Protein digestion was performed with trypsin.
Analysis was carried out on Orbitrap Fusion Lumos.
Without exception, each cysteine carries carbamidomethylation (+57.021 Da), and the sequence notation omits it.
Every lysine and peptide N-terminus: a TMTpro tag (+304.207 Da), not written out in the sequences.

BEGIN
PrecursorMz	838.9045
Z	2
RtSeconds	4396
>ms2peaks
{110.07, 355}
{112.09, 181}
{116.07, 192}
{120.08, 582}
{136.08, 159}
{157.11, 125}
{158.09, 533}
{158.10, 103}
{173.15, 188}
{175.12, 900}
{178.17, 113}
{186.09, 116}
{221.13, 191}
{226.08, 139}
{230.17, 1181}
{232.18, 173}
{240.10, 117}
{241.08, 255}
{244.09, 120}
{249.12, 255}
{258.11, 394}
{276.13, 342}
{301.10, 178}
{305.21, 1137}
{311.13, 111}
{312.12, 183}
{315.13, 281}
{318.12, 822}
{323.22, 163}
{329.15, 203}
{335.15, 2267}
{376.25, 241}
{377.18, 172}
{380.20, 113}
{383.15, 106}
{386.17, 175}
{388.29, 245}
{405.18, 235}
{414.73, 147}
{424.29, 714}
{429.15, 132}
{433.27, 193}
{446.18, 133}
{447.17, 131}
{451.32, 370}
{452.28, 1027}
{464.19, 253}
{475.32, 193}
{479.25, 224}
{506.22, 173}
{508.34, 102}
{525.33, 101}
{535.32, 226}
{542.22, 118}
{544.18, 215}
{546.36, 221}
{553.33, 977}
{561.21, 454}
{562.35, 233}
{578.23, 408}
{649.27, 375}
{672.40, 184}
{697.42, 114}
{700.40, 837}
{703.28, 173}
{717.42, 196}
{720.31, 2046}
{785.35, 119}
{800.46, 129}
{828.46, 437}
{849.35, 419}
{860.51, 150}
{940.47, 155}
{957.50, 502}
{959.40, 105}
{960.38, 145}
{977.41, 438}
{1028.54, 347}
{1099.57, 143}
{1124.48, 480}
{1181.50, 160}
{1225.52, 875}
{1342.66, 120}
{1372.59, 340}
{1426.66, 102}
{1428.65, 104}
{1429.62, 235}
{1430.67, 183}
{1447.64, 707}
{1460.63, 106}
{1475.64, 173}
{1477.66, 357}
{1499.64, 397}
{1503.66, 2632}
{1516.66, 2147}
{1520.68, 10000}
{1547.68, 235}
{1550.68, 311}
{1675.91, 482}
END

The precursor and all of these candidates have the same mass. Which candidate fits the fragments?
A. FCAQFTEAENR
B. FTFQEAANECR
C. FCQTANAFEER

Option: B; peptide: FTFQEAANECR. How many b and y ions match? 3 for A, 18 for B and 3 for C.

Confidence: secure
Ion assignments: 112.09 imm(R-NH3), 120.08 imm(F), 157.11 y1-H2O, 158.09 y1-NH3, 175.12 y1, 305.21 cleaved tag, 311.13 int QEA-H2O, 315.13 int ANE, 318.12 y2-NH3, 329.15 int QEA, 335.15 y2, 377.18 int TFQ, 386.17 int EAAN, 405.18 int FQE, 424.29 a1, 446.18 y3-H2O, 447.17 y3-NH3, 452.28 b1, 464.19 y3, 506.22 int TFQE, 525.33 a2, 535.32 b2-H2O, 553.33 b2, 561.21 y4-NH3, 578.23 y4, 649.27 y5, 672.40 a3, 700.40 b3, 703.28 y6-NH3, 720.31 y6, 800.46 a4, 828.46 b4, 849.35 y7, 940.47 b5-NH3, 957.50 b5, 959.40 y8-H2O, 960.38 y8-NH3, 977.41 y8, 1028.54 b6, 1099.57 b7, 1124.48 y9, 1225.52 y10, 1342.66 b9